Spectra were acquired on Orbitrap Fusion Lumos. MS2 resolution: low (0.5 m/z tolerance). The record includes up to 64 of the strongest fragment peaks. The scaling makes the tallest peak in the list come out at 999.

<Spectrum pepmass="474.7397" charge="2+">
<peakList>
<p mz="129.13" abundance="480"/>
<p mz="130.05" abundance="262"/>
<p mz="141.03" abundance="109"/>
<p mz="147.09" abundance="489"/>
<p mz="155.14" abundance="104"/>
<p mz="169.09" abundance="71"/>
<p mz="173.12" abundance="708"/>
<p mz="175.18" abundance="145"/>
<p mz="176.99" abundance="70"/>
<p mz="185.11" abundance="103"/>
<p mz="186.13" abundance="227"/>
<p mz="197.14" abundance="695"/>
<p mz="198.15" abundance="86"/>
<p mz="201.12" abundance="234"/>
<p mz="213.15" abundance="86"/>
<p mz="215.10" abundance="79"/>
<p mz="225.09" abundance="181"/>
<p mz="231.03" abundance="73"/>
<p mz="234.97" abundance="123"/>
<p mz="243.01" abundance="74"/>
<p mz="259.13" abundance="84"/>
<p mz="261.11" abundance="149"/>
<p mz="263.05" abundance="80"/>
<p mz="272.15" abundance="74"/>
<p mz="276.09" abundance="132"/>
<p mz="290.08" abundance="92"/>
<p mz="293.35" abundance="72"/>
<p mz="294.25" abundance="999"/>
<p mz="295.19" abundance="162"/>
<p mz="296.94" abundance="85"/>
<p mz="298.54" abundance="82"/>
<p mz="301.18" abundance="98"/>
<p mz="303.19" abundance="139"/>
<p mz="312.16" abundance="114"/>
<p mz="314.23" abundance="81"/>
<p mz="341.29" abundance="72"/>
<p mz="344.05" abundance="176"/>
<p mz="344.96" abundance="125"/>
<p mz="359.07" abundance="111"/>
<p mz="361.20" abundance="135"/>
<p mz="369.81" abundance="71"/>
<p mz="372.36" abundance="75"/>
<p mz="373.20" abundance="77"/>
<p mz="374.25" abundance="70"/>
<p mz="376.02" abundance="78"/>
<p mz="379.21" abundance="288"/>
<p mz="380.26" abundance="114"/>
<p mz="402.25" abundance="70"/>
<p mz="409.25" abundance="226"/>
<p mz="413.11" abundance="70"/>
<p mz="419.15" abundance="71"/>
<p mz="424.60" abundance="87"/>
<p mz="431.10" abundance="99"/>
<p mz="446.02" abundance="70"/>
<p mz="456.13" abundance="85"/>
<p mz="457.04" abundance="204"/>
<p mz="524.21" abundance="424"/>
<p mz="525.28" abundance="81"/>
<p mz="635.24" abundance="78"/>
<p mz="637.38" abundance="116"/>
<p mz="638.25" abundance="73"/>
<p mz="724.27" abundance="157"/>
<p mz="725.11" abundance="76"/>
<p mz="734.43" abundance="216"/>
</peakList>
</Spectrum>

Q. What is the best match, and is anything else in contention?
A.
- [-18.0106]-ELSLDDFK (0.99)

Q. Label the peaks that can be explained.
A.
mz,ion
147.09,y1
294.25,y2
409.25,y3
524.21,y4
637.38,y5
724.27,y6
419.15,y7++
225.09,b2
312.16,b3
129.13,y1-H2O
276.09,y2-H2O
197.14,a2
525.28,y4 iso1
725.11,y6 iso1

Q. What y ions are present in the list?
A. y1, y2, y3, y4, y5, y6 and y7.

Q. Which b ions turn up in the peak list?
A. b2 and b3.